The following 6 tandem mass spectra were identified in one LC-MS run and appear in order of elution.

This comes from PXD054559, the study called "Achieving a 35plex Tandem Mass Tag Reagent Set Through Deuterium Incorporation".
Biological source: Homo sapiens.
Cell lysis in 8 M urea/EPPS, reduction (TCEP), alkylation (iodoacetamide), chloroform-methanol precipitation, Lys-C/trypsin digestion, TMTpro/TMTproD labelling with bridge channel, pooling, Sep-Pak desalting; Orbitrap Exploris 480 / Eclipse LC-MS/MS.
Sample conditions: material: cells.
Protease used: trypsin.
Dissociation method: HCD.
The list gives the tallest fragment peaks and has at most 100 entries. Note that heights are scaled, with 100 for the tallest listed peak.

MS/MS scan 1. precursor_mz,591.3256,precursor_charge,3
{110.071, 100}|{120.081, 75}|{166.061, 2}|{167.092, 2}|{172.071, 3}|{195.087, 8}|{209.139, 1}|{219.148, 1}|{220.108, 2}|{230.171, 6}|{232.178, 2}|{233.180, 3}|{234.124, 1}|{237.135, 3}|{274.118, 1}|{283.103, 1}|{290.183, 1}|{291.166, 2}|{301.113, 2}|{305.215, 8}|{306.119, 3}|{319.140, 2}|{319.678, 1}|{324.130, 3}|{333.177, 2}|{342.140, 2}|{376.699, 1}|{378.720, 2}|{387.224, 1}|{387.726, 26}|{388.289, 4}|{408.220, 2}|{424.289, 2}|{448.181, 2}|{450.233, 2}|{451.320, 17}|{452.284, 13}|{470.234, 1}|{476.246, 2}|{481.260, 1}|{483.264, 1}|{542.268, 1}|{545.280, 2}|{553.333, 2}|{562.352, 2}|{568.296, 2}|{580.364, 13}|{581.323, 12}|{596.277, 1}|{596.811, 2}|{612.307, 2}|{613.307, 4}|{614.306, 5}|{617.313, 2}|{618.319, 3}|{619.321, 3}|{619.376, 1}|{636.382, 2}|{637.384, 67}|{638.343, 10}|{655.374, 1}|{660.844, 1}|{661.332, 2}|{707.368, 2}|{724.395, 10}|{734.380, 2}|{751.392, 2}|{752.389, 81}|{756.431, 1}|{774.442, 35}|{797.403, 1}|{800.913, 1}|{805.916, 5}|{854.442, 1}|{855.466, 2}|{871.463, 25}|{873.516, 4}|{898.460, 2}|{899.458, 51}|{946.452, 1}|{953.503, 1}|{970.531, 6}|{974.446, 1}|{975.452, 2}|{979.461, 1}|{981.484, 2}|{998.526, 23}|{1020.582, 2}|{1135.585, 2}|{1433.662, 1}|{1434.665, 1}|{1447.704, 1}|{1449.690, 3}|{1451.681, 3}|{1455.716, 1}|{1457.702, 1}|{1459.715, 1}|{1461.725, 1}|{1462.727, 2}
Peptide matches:
* [TMTpro]-FEGNFVHGEK[TMTpro]: 99%
Protein match: Histone-lysine N-methyltransferase SETD7 (SETD7, Q8WTS6); Taxon: Homo sapiens
Matched peaks:
110.07	imm(H)
120.08	imm(F)
167.09	int(HG-CO)
172.07	int(GN)
195.09	int(HG)
209.14	int(VH-CO)
237.14	int(VH)
283.10	int(EGN-H2O)
301.11	int(EGN)
305.22	whole tag
306.12	int(HGE-H2O)
319.14	int(GNF)
324.13	int(HGE)
378.72	y4-H2O²⁺
387.73	y4²⁺
424.29	a1
448.18	int(EGNF)
451.32	y1
452.28	b1
553.33	a2
562.35	y2-H2O
568.30	b7²⁺
580.36	y2
581.32	b2
596.81	b8²⁺
619.38	y3-H2O
637.38	y3
638.34	b3
660.84	y9²⁺
661.33	b9²⁺
724.40	a4
734.38	b4-H2O
752.39	b4
756.43	y4-H2O
774.44	y4
871.46	a5
873.52	y5
899.46	b5
970.53	a6
998.53	b6
1020.58	y6
1135.59	b7

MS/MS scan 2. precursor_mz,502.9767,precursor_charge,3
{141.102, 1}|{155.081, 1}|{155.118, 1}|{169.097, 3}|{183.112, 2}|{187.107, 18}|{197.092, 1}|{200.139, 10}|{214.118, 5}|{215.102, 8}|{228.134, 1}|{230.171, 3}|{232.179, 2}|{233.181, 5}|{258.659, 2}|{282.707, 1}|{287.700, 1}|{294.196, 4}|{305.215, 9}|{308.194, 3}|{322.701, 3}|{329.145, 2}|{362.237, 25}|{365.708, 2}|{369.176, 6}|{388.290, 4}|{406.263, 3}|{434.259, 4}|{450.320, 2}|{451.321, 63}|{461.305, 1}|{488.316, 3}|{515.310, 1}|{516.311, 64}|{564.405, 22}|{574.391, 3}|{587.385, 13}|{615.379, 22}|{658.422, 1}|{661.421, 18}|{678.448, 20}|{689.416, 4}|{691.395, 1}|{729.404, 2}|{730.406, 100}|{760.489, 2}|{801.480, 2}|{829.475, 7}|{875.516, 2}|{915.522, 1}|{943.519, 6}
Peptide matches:
* [TMTpro]-GPGVDVNLK[TMTpro]: 99%
Protein match: Neuroblast differentiation-associated protein AHNAK (AHNAK, Q09666); Taxon: Homo sapiens
Matched peaks:
155.08	int(PG)
187.11	int(VD-CO)
200.14	int(NL-CO)
214.12	int(VN)
215.10	int(VD)
228.13	int(NL)
282.71	y2²⁺
305.22	whole tag
329.15	int(DVN)
362.24	b1
369.18	int(PGVD)
451.32	y1
488.32	a3
516.31	b3
564.41	y2
587.39	a4
615.38	b4
661.42	y3-NH3
678.45	y3
730.41	b5
760.49	y4-NH3
801.48	a6
829.48	b6
875.52	y5-NH3
915.52	a7
943.52	b7

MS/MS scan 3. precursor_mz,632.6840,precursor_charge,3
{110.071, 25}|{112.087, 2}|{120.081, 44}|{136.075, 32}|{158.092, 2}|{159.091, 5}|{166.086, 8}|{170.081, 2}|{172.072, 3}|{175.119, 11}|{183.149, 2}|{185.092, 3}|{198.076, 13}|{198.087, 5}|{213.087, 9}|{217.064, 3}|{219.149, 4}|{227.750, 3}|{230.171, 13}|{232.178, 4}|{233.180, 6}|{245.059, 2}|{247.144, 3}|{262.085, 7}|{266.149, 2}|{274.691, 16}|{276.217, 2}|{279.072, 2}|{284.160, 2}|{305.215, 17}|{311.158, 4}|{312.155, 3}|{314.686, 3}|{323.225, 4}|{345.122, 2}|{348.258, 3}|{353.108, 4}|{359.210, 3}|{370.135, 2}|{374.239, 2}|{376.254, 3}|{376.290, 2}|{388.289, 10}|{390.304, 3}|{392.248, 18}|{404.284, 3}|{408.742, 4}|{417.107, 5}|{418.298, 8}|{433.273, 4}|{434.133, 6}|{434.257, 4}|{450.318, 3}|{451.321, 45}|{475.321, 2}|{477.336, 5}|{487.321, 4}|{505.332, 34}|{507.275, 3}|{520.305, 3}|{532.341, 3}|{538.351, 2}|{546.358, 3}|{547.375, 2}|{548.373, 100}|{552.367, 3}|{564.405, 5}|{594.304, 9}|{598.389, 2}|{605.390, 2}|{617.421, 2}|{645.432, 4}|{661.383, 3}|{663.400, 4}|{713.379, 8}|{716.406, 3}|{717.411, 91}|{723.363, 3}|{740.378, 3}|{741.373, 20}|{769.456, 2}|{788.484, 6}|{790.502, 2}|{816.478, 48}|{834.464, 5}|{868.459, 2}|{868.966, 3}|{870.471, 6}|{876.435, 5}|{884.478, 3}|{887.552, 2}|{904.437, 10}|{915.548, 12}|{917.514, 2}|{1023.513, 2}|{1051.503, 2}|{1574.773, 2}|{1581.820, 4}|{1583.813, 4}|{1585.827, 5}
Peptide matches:
* [TMTpro]-SLPDVVM[Oxidation]NGDPK[TMTpro]: 99%
Protein match: Cysteine desulfurase (NFS1, Q9Y697); Taxon: Homo sapiens
Matched peaks:
172.07	int(NG)
185.09	int(PD-CO)
213.09	int(PD)
262.09	int(M[Oxidation]N)
274.69	y2²⁺
305.22	whole tag
312.16	int(PDV)
392.25	b1
434.13	int(M[Oxidation]NGD)
451.32	y1
477.34	a2
487.32	b2-H2O
505.33	b2
548.37	y2
663.40	y3
717.41	b4
788.48	a5
816.48	b5
834.46	y5
887.55	a6
915.55	b6

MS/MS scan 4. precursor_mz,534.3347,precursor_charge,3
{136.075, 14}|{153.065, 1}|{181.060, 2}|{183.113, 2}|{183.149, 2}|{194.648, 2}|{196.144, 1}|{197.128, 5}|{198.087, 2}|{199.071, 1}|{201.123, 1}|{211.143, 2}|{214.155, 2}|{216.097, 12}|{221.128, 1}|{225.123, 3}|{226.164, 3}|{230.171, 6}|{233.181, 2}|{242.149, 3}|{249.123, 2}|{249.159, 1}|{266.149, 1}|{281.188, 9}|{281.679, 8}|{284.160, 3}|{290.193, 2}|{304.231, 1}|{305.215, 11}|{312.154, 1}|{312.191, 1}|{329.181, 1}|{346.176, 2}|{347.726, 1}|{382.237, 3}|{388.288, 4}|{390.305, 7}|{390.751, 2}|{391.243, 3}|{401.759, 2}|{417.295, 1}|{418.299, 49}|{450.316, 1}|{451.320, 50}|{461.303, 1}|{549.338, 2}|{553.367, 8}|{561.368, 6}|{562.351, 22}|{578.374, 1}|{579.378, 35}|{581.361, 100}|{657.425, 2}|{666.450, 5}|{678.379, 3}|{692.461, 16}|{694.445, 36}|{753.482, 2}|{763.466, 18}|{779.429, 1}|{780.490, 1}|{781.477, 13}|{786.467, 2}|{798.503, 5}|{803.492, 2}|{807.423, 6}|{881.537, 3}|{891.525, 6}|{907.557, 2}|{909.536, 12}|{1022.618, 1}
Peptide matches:
* [TMTpro]-LYISQLQK[TMTpro]: 99%
Protein match: Breast cancer metastasis-suppressor 1-like protein (BRMS1L, Q5PSV4); Taxon: Homo sapiens
Matched peaks:
136.08	imm(Y)
183.11	int(IS-H2O)
198.09	int(SQ-H2O)
201.12	int(IS)
214.16	int(QL-CO)
216.10	int(SQ)
226.16	y1²⁺
242.15	int(QL)
281.68	y2-NH3²⁺
290.19	y2²⁺
305.22	whole tag
329.18	int(ISQ)
390.31	a1
418.30	b1
451.32	y1
553.37	a2
561.37	y2-H2O
562.35	y2-NH3
579.38	y2
581.36	b2
666.45	a3
692.46	y3
694.45	b3
753.48	a4
763.47	b4-H2O
781.48	b4
803.49	y4-NH3
881.54	a5
891.53	b5-H2O
907.56	y5
909.54	b5
1022.62	b6

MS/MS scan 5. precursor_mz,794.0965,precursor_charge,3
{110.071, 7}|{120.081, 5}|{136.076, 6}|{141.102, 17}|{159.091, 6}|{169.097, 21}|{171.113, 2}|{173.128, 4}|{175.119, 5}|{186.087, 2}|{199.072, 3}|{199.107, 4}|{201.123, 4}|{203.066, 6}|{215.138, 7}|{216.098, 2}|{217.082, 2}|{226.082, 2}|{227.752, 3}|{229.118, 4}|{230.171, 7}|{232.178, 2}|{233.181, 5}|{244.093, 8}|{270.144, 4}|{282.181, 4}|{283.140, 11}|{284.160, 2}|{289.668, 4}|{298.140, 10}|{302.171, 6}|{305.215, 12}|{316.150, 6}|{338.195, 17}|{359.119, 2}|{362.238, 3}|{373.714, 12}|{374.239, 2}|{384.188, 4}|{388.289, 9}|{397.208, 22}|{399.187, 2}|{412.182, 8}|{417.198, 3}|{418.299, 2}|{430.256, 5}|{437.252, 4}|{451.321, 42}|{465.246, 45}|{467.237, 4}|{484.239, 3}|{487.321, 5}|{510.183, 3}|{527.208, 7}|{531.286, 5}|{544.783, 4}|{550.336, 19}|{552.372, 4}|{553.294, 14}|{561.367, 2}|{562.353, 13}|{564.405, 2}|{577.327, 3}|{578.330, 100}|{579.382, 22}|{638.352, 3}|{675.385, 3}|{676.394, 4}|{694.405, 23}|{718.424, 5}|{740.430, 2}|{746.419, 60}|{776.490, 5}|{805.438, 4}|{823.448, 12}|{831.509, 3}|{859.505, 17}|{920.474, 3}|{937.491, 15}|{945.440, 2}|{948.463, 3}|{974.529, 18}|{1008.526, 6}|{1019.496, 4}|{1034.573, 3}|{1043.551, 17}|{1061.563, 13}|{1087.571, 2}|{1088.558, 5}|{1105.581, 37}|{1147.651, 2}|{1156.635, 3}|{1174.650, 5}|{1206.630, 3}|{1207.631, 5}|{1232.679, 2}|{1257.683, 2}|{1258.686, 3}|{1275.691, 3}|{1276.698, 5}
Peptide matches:
* [TMTpro]-C[Carbamidomethyl]IPALDSLTPANEDQK[TMTpro]: 99%
Protein match: 60 kDa heat shock protein, mitochondrial (HSPD1, P10809); Taxon: Homo sapiens
Matched peaks:
141.10	int(PA-CO)
169.10	int(PA)
171.11	int(TP-CO)
173.13	int(SL-CO)
186.09	int(AN)
199.11	int(TP)
201.12	int(SL)
203.07	int(DS)
215.14	int(LT)
216.10	int(NE-CO)
226.08	int(NE-H2O)
229.12	int(LD)
244.09	int(NE)
270.14	int(TPA)
282.18	int(IPA)
283.14	int(PAN)
284.16	int(SLT-H2O)
298.14	int(LDS-H2O)
302.17	int(SLT)
305.22	whole tag
316.15	int(LDS)
359.12	int(NED)
384.19	int(TPAN)
397.21	int(PALD)
412.18	int(PANE)
417.20	int(DSLT)
437.25	a1
451.32	y1
465.25	b1
484.24	int(PALDS)
527.21	int(PANED)
544.78	y7-NH3²⁺
550.34	a2
553.29	y7²⁺
561.37	y2-H2O
562.35	y2-NH3
578.33	b2
579.38	y2
675.39	b3
676.39	y3-H2O
694.41	y3
718.42	a4
746.42	b4
805.44	y4-H2O
823.45	y4
831.51	a5
859.51	b5
920.47	y5-NH3
937.49	y5
974.53	b6
1008.53	y6
1043.55	b7-H2O
1061.56	b7
1087.57	y7-H2O
1088.56	y7-NH3
1105.58	y7
1156.64	b8-H2O
1174.65	b8
1206.63	y8
1207.63	y8 isotope
1257.68	b9-H2O
1258.69	b9-H2O isotope
1275.69	b9

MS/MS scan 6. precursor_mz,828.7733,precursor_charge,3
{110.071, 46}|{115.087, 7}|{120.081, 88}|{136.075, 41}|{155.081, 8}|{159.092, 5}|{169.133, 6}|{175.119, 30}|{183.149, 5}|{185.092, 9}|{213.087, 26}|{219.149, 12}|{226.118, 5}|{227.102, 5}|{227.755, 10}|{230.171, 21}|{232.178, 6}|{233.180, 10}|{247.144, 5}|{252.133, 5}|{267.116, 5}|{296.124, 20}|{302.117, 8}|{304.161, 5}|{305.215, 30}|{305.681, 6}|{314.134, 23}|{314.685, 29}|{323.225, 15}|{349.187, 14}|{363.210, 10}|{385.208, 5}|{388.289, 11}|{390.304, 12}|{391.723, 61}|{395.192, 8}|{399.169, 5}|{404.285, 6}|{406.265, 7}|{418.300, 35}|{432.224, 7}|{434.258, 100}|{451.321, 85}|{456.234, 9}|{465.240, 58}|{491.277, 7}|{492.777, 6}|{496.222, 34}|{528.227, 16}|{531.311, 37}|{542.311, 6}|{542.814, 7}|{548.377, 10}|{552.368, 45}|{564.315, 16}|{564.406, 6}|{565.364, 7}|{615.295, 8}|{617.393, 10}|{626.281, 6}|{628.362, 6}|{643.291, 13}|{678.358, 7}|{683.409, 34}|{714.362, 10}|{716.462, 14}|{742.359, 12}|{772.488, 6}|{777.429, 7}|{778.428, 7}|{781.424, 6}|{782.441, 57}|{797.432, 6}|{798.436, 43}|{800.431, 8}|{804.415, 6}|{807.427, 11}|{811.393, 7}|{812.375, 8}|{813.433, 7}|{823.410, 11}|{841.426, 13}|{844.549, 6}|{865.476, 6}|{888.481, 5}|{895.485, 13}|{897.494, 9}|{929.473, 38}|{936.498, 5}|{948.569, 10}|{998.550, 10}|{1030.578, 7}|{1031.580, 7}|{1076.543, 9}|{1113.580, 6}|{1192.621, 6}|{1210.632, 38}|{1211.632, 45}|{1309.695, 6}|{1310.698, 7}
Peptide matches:
* [TMTpro]-EPPPGM[Oxidation]FVVPDTVDMTK[TMTpro]: 99%
Protein match: Ubiquitin-conjugating enzyme E2 Z (UBE2Z, Q9H832); Taxon: Homo sapiens
Matched peaks:
120.08	imm(F)
252.13	int(PPG)
296.12	int(PDT-H2O)
302.12	int(PGM[Oxidation])
305.22	whole tag
314.13	int(PDT)
349.19	int(PPPG)
399.17	int(PPGM[Oxidation])
406.27	a1
434.26	b1
451.32	y1
496.22	int(PPPGM[Oxidation])
528.23	int(PDTVD)
531.31	b2
552.37	y2
628.36	b3
643.29	int(PPPGM[Oxidation]F)
683.41	y3
778.43	y11²⁺
782.44	b5
798.44	y4
865.48	b6-CH4SO
929.47	b6
998.55	y6
1076.54	b7
1113.58	y7
1192.62	y8-H2O
1210.63	y8
1211.63	y8 isotope
1309.70	y9
1310.70	y9 isotope